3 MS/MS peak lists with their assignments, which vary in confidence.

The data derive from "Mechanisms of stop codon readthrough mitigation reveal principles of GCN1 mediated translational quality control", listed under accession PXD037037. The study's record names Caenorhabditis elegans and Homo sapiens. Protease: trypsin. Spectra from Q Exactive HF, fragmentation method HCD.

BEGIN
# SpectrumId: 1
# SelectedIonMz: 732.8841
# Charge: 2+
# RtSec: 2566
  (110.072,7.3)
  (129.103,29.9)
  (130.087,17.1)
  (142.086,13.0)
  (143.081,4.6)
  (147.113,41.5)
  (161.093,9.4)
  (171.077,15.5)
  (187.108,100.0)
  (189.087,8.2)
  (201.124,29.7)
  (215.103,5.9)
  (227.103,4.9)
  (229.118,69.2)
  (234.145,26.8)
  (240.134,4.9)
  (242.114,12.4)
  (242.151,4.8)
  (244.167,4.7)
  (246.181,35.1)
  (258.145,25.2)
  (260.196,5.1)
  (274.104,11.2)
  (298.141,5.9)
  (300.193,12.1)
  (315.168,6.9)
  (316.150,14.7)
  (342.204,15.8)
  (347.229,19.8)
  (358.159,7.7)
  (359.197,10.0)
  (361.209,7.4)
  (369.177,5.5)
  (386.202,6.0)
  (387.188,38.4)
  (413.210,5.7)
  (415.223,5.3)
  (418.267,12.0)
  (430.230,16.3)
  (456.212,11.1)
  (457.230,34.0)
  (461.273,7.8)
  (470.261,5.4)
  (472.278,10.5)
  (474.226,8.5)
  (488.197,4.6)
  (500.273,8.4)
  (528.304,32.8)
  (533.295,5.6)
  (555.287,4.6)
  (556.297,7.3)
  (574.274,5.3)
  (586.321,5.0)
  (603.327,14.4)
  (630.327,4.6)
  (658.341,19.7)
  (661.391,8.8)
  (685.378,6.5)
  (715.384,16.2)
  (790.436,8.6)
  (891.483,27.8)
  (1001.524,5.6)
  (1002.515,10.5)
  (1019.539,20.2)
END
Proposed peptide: TSAK(cm)QTESLNSIK - 75%; else anything else - 25%
Peak labels:
147.113 y1
129.103 y1-H2O
891.483 y8
1019.539 y9
347.229 y3
130.087 y1-NH3
171.077 b2-H2O
603.327 y10²⁺
242.114 b3-H2O
1002.515 y9-NH3
161.093 a2
661.391 y6
790.436 y7
189.087 b2
461.273 y4
315.168 internal-SLN
386.202 internal-AK(cm)Q
1001.524 y9-H2O
574.274 b5
260.196 y2
630.327 y11-NH3²⁺

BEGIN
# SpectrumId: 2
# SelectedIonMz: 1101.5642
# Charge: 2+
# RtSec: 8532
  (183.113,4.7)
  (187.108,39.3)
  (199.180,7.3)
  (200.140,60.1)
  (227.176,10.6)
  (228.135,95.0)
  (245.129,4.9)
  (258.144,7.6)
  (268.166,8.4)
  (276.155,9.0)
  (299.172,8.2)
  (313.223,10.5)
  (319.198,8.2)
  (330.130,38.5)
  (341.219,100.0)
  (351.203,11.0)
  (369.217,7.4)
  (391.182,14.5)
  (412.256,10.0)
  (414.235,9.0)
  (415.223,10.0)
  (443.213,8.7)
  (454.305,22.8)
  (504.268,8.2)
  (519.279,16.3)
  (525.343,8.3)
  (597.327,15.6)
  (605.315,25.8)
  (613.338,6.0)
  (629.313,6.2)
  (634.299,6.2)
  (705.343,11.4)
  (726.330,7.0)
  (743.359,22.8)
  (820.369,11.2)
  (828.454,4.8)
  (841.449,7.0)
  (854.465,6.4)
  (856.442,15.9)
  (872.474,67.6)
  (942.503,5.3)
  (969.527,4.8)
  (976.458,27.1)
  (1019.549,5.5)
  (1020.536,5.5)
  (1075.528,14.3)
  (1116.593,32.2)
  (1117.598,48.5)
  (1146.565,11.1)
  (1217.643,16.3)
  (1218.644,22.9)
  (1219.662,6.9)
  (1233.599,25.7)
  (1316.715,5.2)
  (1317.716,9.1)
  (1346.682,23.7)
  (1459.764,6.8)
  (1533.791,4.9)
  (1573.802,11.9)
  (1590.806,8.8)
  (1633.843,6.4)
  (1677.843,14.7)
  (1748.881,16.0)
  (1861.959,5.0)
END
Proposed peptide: VDDLK(cm)NILSAVGVDADAETAK - 75%; else anything else - 25%
Peak labels:
341.219 internal-NIL
228.135 internal-AVG
200.140 y2-H2O
187.108 a2
330.130 b3
976.458 y10
1233.599 y13
1346.682 y14
743.359 b6
519.279 y5
856.442 b7
1075.528 y11
1573.802 y16
705.343 y7
820.369 y8
1146.565 y12
414.235 internal-LK(cm)N
443.213 b4
319.198 y3
258.144 internal-SAV
726.330 b6-NH3
1459.764 y15
634.299 y6
629.313 b5
969.527 b8

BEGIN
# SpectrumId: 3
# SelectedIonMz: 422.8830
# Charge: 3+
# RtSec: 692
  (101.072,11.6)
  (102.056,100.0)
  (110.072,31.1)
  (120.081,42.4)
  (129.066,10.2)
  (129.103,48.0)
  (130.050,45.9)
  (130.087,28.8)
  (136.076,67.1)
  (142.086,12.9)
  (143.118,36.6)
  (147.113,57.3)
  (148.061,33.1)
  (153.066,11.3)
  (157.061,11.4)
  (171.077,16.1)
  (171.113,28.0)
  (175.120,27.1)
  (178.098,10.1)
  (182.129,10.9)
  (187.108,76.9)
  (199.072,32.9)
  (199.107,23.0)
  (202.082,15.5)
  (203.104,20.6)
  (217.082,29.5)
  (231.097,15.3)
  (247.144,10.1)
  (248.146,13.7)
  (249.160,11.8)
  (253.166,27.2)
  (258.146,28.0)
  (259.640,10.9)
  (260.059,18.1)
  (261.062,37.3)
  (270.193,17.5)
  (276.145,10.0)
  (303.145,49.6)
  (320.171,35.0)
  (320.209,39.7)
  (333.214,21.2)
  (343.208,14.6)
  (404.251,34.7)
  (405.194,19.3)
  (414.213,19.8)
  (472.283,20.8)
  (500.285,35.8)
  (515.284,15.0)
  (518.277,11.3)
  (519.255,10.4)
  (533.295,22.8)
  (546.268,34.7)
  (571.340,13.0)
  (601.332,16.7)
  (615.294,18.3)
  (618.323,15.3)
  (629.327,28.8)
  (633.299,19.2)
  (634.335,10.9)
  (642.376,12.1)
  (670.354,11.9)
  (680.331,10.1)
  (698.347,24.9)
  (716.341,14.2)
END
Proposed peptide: YRPESTEAK(cm)K - 75%; else anything else - 25%
Peak labels:
102.056 imm(E)
136.076 imm(Y)
147.113 y1
303.145 b2-NH3
129.103 y1-H2O
320.171 b2
404.251 y3
546.268 b4
130.087 y1-NH3
258.146 y4-H2O²⁺
533.295 y4
333.214 y2
633.299 b5
615.294 b5-H2O
515.284 y4-H2O
716.341 b6-H2O
634.335 y5